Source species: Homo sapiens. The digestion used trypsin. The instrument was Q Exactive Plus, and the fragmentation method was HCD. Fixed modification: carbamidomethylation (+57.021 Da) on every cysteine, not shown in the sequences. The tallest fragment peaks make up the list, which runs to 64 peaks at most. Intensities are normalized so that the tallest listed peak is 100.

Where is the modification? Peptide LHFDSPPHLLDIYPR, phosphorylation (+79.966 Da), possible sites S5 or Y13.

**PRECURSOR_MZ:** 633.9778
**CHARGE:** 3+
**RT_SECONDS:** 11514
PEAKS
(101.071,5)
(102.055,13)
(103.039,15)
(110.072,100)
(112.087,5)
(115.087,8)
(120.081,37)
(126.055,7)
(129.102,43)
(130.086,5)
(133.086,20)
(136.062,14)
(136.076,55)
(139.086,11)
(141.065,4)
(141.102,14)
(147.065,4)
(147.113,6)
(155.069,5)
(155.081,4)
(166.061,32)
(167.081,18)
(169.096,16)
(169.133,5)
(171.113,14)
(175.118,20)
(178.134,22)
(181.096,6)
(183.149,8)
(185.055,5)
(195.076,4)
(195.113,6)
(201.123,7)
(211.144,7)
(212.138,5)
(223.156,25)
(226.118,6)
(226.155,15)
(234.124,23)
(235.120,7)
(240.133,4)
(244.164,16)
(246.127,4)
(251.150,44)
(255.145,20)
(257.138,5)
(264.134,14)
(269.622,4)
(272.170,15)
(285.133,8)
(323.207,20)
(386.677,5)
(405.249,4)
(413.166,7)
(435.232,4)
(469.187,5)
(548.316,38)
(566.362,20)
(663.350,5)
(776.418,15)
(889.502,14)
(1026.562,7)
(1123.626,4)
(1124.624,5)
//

When tested against y(4) at 548.316, y(6) at 776.418 and y(7) at 889.502, the placement at S5 holds and the placement at Y13 does not. S5 carries the modification: LHFDS[+79.9663]PPHLLDIYPR.

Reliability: 99%
Peak labels: {"110.072": "H immonium", "112.087": "R-NH3 immonium", "120.081": "F immonium", "136.076": "Y immonium", "175.118": "y(1)", "195.113": "PP internal", "223.156": "a(2)", "235.120": "PH internal", "251.150": "b(2)", "255.145": "y(2)-NH3", "257.138": "HF-CO internal", "272.170": "y(2)", "285.133": "HF internal", "435.232": "y(3)", "548.316": "y(4)", "663.350": "y(5)", "776.418": "y(6)", "889.502": "y(7)", "1026.562": "y(8)", "1123.626": "y(9)", "1124.624": "y(9) isotope"}